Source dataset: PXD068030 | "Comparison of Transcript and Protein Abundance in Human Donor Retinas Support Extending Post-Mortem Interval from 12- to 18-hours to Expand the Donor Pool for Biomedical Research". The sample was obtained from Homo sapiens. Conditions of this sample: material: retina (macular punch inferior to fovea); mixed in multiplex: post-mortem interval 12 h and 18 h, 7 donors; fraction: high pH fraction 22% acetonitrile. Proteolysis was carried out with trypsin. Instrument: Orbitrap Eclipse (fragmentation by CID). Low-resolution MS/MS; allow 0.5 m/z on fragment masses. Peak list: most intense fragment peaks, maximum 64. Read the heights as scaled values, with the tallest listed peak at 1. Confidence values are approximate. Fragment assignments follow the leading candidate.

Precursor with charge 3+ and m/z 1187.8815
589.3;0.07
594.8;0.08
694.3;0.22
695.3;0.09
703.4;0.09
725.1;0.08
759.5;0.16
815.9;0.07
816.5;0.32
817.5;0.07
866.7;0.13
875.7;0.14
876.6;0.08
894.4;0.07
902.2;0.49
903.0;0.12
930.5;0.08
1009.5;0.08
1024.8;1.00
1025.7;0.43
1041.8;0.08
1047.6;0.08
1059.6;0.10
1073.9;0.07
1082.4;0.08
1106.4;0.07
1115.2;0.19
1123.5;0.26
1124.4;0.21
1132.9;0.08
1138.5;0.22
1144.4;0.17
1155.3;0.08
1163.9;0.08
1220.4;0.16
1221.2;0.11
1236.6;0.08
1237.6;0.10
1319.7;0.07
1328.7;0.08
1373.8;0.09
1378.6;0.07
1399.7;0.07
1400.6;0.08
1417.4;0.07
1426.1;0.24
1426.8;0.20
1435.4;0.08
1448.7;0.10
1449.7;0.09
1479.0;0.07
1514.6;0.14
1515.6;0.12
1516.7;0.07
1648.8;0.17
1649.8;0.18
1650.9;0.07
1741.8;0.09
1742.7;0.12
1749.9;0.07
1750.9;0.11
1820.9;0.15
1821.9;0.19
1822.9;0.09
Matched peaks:
b8^2+	594.8
y6	694.3
y6 M+1	695.3
b4	703.4
b10^2+	725.1
b5	816.5
b5 M+1	817.5
y8	894.4
b14-H2O^2+	902.2
b6	930.5
y9	1009.5
b16^2+	1024.8
b7	1059.6
y10-NH3	1106.4
y10	1123.5
y10 M+1	1124.4
b18^2+	1163.9
b19^2+	1220.4
y11	1236.6
b9	1319.7
y12	1399.7
b10	1448.7
b10 M+1	1449.7
y13	1514.6
y13 M+1	1515.6
b12	1648.8
b12 M+1	1649.8
y15	1741.8
b13	1749.9
b14	1820.9
b14 M+1	1821.9
Sequence: (tmtpro)-NVANINEEMESLTANIDYINDSISDC(cam)QAN
Estimated confidence: 99%
Formula: C140[13C]7H234N38[15N]2O58S2 | Precursor mass error: +0.5 ppm | Matched intensity: 56% | Organism: Homo sapiens | Precursor neutral mass: 3560.623 Da | Specificity: one end was not made by the enzyme | Order taken from the database: N1-N4, S11-L12, N15-I16, S22-I23, S24-N29